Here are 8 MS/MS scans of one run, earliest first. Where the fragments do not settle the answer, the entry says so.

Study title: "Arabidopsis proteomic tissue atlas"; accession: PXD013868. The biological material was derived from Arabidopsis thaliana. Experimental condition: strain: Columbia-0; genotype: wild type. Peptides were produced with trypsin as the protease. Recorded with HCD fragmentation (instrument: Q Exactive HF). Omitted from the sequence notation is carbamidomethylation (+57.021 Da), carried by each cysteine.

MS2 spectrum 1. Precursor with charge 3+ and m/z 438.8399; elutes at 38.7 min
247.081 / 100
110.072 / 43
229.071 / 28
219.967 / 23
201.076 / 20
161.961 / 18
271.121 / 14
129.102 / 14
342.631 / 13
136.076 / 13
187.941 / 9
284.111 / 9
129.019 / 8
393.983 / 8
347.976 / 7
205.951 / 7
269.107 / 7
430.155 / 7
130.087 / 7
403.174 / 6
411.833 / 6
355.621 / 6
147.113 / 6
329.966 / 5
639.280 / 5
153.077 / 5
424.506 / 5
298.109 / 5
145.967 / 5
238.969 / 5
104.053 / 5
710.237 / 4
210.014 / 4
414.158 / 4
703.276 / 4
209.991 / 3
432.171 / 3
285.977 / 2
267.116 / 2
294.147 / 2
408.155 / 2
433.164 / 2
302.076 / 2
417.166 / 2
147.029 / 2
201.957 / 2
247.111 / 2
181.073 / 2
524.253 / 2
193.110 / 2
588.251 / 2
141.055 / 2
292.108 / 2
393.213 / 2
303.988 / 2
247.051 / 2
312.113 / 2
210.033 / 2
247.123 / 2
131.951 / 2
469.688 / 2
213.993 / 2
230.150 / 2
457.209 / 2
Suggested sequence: [+43.0058]-HMYHDMYM[+15.9949]K, doubtful
Annotated peaks: 104.05 -> Imm-M; 110.07 -> Imm-H; 129.10 -> y(1)-18; 130.09 -> y(1)-17; 136.08 -> Imm-Y; 147.11 -> y(1); 153.08 -> a(1); 181.07 -> b(1); 230.15 -> y(2)-64; 294.15 -> y(2); 312.11 -> b(2); 393.21 -> y(3)-64; 433.16 -> precursor-17^3+; 457.21 -> y(3); 524.25 -> y(4)-64; 588.25 -> y(4); 639.28 -> y(5)-64; 703.28 -> y(5)

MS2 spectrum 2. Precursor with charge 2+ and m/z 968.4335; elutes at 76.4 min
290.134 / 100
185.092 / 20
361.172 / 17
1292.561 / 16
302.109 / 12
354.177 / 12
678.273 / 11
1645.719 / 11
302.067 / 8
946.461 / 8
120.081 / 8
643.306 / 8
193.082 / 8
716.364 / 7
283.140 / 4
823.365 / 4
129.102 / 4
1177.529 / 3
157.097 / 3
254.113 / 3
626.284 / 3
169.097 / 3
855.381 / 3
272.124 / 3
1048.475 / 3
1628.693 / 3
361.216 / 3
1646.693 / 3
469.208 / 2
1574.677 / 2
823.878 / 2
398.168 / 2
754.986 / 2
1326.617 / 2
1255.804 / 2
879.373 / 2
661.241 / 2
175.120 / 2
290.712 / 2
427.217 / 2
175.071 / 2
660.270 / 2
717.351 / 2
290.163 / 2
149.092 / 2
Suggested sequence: DDFSNVLKEEDPANAPSS at M+1, fairly confident
Backbone bonds with an ion: 7 of 17; Order not fixed by the main ion series: D1-V6, L7-E9, P12-N14
Annotated peaks: 120.08 -> Imm-F; 157.10 -> internal PS-28; 169.10 -> internal PA; 175.07 -> y(2)-18; 185.09 -> internal PS; 193.08 -> y(2); 272.12 -> y(3)-18; 283.14 -> internal PAN; 290.13 -> y(3); 354.18 -> internal PANA; 361.17 -> y(4); 398.17 -> internal DPAN; 626.28 -> y(7)-17; 643.31 -> y(7); 660.27 -> b(6)-18; 661.24 -> b(6)-17; 678.27 -> b(6); 823.37 -> b(15)^2+; 1048.48 -> b(9); 1177.53 -> b(10); 1292.56 -> b(11); 1574.68 -> b(14); 1628.69 -> b(15)-17; 1645.72 -> b(15)

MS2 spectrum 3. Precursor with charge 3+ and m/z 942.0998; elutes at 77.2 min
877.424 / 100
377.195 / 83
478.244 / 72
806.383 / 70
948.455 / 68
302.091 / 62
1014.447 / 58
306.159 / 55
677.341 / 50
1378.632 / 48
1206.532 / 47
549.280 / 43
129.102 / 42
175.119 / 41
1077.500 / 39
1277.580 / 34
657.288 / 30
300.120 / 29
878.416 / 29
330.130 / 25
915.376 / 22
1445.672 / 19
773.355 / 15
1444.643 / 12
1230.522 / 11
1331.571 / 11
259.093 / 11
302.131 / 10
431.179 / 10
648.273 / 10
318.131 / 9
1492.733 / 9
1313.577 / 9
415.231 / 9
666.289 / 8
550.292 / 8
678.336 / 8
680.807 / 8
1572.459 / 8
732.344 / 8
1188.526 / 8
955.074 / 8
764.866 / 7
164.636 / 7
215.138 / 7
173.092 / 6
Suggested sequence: KQGGDGNEEVSETITAEEAAEQATAMR at M+2, confident
Backbone bonds with an ion: 18 of 26; Order not fixed by the main ion series: K1-N7, S11-E12
Annotated peaks: 173.09 -> internal TA; 175.12 -> y(1); 215.14 -> internal TI; 259.09 -> internal EE; 300.12 -> internal SET-18; 306.16 -> y(2); 318.13 -> internal SET; 330.13 -> internal AEE; 377.20 -> y(3); 431.18 -> internal TAEE; 478.24 -> y(4); 549.28 -> y(5); 657.29 -> b(7); 666.29 -> b(13)^2+; 677.34 -> y(6); 680.81 -> y(13)-18^2+; 773.36 -> b(15)^2+; 806.38 -> y(7); 877.42 -> y(8); 915.38 -> b(9); 948.46 -> y(9); 1014.45 -> b(10); 1077.50 -> y(10); 1188.53 -> y(11)-18; 1206.53 -> y(11); 1230.52 -> b(12); 1277.58 -> y(12); 1331.57 -> b(13); 1378.63 -> y(13); 1444.64 -> b(14)

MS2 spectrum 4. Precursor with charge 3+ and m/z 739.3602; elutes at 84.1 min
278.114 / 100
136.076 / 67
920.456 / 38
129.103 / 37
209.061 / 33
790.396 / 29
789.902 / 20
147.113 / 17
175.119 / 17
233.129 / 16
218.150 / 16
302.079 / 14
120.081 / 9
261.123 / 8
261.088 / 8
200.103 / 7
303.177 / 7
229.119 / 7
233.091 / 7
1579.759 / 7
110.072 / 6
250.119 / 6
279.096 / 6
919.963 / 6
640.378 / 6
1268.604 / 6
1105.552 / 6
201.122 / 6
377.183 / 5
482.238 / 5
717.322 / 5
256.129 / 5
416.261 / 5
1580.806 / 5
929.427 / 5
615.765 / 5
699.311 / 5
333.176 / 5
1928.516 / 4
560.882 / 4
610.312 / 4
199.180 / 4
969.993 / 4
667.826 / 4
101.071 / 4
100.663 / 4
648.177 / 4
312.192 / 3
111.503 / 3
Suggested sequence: YNVPYPTLYAIESEN[+0.9840]KDAK, leaning
Annotated peaks: 129.10 -> y(1)-18; 136.08 -> Imm-Y; 147.11 -> y(1); 201.12 -> y(2)-17; 218.15 -> y(2); 233.13 -> internal PY-28; 250.12 -> a(2); 261.09 -> b(2)-17; 261.12 -> internal PY; 278.11 -> b(2); 312.19 -> internal PTL; 333.18 -> y(3); 377.18 -> b(3); 717.32 -> b(6)-17; 790.40 -> y(14)^2+; 920.46 -> y(16)^2+; 969.99 -> y(17)^2+; 1268.60 -> y(11)

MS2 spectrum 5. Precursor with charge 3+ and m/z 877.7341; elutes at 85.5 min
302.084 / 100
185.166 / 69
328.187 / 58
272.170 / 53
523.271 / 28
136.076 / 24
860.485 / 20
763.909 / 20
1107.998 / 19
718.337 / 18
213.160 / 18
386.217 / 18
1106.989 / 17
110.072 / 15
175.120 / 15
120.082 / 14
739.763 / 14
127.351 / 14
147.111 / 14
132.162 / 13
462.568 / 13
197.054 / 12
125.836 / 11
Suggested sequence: IVDACEAN[+0.9840]GVQIM[+15.9949]DGTMWVHNPR at M+1, leaning; alternatively IVDACEANGVQIM[+15.9949]DGTMWVHNPR at M+2, doubtful; alternatively IVDACEANGVQIMDGTM[+15.9949]WVHNPR at M+2, doubtful
Annotated peaks for the first candidate: 110.07 -> Imm-H; 175.12 -> y(1); 185.17 -> a(2); 213.16 -> b(2); 272.17 -> y(2); 328.19 -> b(3); 386.22 -> y(3); 523.27 -> y(4)

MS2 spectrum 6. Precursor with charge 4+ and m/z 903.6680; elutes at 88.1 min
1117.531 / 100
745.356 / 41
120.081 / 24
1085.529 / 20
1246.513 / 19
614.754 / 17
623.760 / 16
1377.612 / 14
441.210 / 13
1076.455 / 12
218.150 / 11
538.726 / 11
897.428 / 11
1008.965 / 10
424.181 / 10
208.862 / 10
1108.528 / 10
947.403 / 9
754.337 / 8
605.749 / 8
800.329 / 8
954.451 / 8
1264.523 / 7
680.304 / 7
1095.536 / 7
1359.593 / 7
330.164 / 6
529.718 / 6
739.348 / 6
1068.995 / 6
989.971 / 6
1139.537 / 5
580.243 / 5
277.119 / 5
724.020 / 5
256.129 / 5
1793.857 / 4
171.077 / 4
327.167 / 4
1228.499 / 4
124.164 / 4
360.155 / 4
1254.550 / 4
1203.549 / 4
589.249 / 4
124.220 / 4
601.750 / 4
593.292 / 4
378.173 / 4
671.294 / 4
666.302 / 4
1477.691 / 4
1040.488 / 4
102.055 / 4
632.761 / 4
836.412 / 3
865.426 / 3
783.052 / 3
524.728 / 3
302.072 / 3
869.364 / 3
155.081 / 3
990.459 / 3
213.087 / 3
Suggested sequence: GTFGGHDGAFETSLPGTANPTDLLDSTDKDM[+15.9949]LDAK at M+1, fairly confident
Backbone bonds with an ion: 16 of 34; Order not fixed by the main ion series: G1-A9, P20-L24, S26-D28, K29-D30, M31-D33, A34-K35
Annotated peaks: 102.06 -> Imm-E; 120.08 -> Imm-F; 155.08 -> internal PG; 218.15 -> y(2); 256.13 -> internal PGT; 277.12 -> internal FE; 327.17 -> internal PGTA; 330.16 -> internal TDL; 441.21 -> internal PGTAN; 529.72 -> b(11)-18^2+; 538.73 -> b(11)^2+; 580.24 -> b(12)-18^2+; 589.25 -> b(12)^2+; 593.29 -> y(5); 623.76 -> b(13)-18^2+; 632.76 -> b(13)^2+; 680.30 -> b(14)-18^2+; 745.36 -> y(21)^3+; 783.05 -> y(22)^3+; 800.33 -> b(9); 836.41 -> y(7); 865.43 -> y(16)-64^2+; 897.43 -> y(16)^2+; 947.40 -> b(10); 954.45 -> y(17)^2+; 989.97 -> y(18)^2+; 1040.49 -> y(19)^2+; 1069.00 -> y(20)^2+; 1076.46 -> b(11); 1085.53 -> y(21)-64^2+; 1108.53 -> y(21)-18^2+; 1117.53 -> y(21)^2+; 1139.54 -> y(10); 1246.51 -> b(13)-18; 1254.55 -> y(11); 1264.52 -> b(13); 1359.59 -> b(14)-18; 1377.61 -> b(14); 1793.86 -> y(16)

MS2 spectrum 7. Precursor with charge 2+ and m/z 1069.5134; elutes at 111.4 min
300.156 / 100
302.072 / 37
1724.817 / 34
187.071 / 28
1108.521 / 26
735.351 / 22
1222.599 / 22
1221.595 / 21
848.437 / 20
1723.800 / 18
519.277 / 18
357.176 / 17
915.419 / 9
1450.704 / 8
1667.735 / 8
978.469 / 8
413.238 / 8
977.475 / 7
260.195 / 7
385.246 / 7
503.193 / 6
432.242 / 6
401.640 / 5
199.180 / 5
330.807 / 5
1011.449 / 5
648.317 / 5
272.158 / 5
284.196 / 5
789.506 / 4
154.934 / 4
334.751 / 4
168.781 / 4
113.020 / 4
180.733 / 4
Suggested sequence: GELIGGCDIIMELSESGDLK at M+2, confident
Backbone bonds with an ion: 12 of 19; Order not fixed by the main ion series: G1-E2, G5-I9, G17-D18, L19-K20
Annotated peaks: 187.07 -> b(2); 260.20 -> y(2); 272.16 -> a(3); 284.20 -> internal LIG; 300.16 -> b(3); 385.25 -> a(4); 413.24 -> b(4); 432.24 -> y(4); 519.28 -> y(5); 648.32 -> y(6); 735.35 -> y(7); 848.44 -> y(8); 915.42 -> b(9); 977.48 -> y(9); 1108.52 -> y(10); 1221.60 -> y(11); 1222.60 -> y(11) iso1; 1723.80 -> y(16); 1724.82 -> y(16) iso1

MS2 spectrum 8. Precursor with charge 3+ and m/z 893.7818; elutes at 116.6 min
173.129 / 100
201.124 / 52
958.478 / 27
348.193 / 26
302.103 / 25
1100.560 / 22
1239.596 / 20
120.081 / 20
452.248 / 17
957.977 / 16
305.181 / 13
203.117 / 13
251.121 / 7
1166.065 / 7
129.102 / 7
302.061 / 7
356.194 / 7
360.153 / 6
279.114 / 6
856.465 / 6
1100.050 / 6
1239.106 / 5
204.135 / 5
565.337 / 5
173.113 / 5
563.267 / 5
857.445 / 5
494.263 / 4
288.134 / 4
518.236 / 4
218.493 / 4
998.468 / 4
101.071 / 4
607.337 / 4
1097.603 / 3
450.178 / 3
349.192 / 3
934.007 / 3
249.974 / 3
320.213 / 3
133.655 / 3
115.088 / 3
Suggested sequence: TVFMGNLPFDVKDEEVYQLFTGK at M+2, leaning; alternatively TVFMGN[+0.9840]LPFDVKDEEVYQLFTGK at M+1, doubtful
The 1 Da shift has two readings: isotope or deamidation.
Annotated peaks for the first candidate: 101.07 -> Imm-Q; 120.08 -> Imm-F; 129.10 -> y(1)-18; 173.13 -> a(2); 201.12 -> b(2); 204.14 -> y(2); 251.12 -> internal FM-28; 279.11 -> internal FM; 305.18 -> y(3); 348.19 -> b(3); 360.15 -> internal PFD; 450.18 -> internal FMGN; 452.25 -> y(4); 518.24 -> b(5)-18; 565.34 -> y(5); 856.47 -> y(7); 957.98 -> y(16)^2+; 958.48 -> y(16)^2+ iso1; 1100.05 -> y(19)^2+; 1100.56 -> y(19)^2+ iso1; 1239.11 -> y(21)^2+